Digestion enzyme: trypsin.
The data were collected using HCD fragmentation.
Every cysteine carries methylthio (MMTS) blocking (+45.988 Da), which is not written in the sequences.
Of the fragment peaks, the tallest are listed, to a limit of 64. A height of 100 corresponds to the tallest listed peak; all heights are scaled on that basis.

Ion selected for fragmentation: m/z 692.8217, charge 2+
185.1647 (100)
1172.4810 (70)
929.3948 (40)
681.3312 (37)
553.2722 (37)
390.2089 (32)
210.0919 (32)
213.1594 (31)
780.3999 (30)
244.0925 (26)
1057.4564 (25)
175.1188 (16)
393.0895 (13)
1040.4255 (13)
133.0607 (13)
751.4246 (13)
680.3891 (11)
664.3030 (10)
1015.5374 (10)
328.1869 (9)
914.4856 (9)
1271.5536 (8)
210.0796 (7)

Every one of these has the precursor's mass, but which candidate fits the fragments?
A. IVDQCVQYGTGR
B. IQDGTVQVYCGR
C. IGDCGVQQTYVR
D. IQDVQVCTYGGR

Select A (IVDQCVQYGTGR). A count of matched b and y ions gives 11 for A, 2 for B, 2 for C and 4 for D.

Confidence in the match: 0.99
Peak assignments: 175.12 -> y1; 185.16 -> a2; 213.16 -> b2; 244.09 -> internal DQ; 328.19 -> b3; 390.21 -> y4; 393.09 -> internal DQC; 553.27 -> y5; 664.30 -> y6-NH3; 681.33 -> y6; 780.40 -> y7; 929.39 -> y8; 1040.43 -> y9-NH3; 1057.46 -> y9; 1172.48 -> y10; 1271.55 -> y11